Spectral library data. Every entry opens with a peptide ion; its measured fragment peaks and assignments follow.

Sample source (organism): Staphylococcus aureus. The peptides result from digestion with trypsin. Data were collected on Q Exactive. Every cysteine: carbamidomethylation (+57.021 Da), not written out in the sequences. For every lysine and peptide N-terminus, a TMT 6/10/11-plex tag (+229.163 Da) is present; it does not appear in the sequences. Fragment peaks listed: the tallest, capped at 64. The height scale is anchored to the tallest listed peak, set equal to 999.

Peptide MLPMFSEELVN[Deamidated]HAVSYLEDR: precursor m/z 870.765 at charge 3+
{102.0553, 367} = imm. E
{110.0715, 459} = imm. H
{120.0809, 658} = imm. F
{136.0756, 80} = imm. Y
{156.0770, 193}
{158.0923, 81} = y1-NH3
{175.1188, 999} = y1
{199.0713, 94} = int. SE-H2O
{209.1031, 107} = int. HA
{217.0817, 164} = int. SE
{217.0969, 102}
{225.0979, 313} = int. N[Deamidated]H-CO
{230.1701, 447} = intact tag
{248.1808, 97}
{253.0928, 130} = int. N[Deamidated]H
{259.0924, 84} = int. EE
{290.1457, 280} = y2
{324.1302, 140} = int. N[Deamidated]HA
{333.2153, 89} = a1
{340.1498, 140} = int. LED-H2O
{346.1227, 100} = int. SEE
{346.1827, 94}
{358.1603, 164} = int. LED
{361.2101, 412} = b1
{376.2756, 191}
{384.2602, 89}
{423.1985, 77} = int. VN[Deamidated]HA
{446.2994, 103} = a2
{453.2342, 347}
{471.2450, 216} = int. EELV
{473.3269, 97}
{474.2946, 871} = b2
{475.3453, 87}
{532.2723, 80} = y4
{553.2042, 118}
{571.3467, 200} = b3
{584.3286, 142}
{674.3915, 86} = a4
{695.3345, 93} = y5
{702.3874, 722} = b4
{714.4868, 198}
{782.3667, 405} = y6
{831.5171, 80}
{849.4556, 409} = b5
{853.3821, 75}
{853.5154, 123}
{856.4607, 88}
{876.4653, 77}
{881.4312, 350} = y7
{918.4781, 205} = b6-H2O
{936.4883, 249} = b6
{945.5367, 82}
{952.4726, 600} = y8
{966.5086, 76}
{975.5318, 73}
{1047.5195, 90} = b7-H2O
{1065.5293, 203} = b7
{1089.5321, 558} = y9
{1186.5454, 95} = y10-H2O
{1194.5739, 393} = b8
{1204.5586, 435} = y10
{1303.6260, 109} = y11
{1307.6565, 129} = b9
{1723.9166, 852}
How sure: very high

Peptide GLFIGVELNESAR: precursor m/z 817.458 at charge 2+
{101.0714, 85}
{102.0552, 145} = imm. E
{110.0717, 252}
{112.0872, 72} = imm. R-NH3
{114.1279, 72}
{115.1314, 94}
{120.0808, 184} = imm. F
{136.0758, 137}
{158.0924, 143} = y1-NH3
{173.1496, 57}
{175.1191, 480} = y1
{176.1596, 68}
{188.1598, 60}
{230.1702, 999} = intact tag
{244.0927, 78} = int. NE
{248.1809, 135}
{259.1973, 68} = a1
{287.1916, 343} = b1
{316.1612, 75} = y3-NH3
{333.1880, 253} = y3
{343.1816, 201}
{372.2809, 311} = a2
{376.2757, 392}
{400.2757, 527} = b2
{473.2830, 59}
{489.3600, 115}
{519.3492, 160} = a3
{547.2776, 219}
{547.3443, 677} = b3
{559.2474, 88} = y5-NH3
{576.2723, 62} = y5
{615.4035, 73}
{618.3122, 291}
{632.4355, 105} = a4
{660.4292, 306} = b4
{689.3566, 278} = y6
{717.4492, 444} = b5
{731.3954, 339}
{732.4528, 129}
{788.5221, 113}
{803.4846, 83}
{844.4760, 121}
{862.5770, 57}
{917.4664, 74} = y8
{917.5620, 59} = a7
{945.5625, 452} = b7
{974.4907, 593} = y9
{975.5778, 65}
{991.6186, 102}
{1058.6456, 129} = b8
{1087.5736, 310} = y10
{1172.6892, 102} = b9
{1219.7288, 114}
{1234.6421, 380} = y11
{1291.7854, 57}
{1301.7267, 93} = b10
{1334.7563, 166}
{1347.7288, 119} = y12
{1404.7466, 198}
{1458.7699, 77}
{1461.7605, 61}
{1475.7871, 375}
{1561.8789, 76}
{1615.8977, 145}
How sure: very high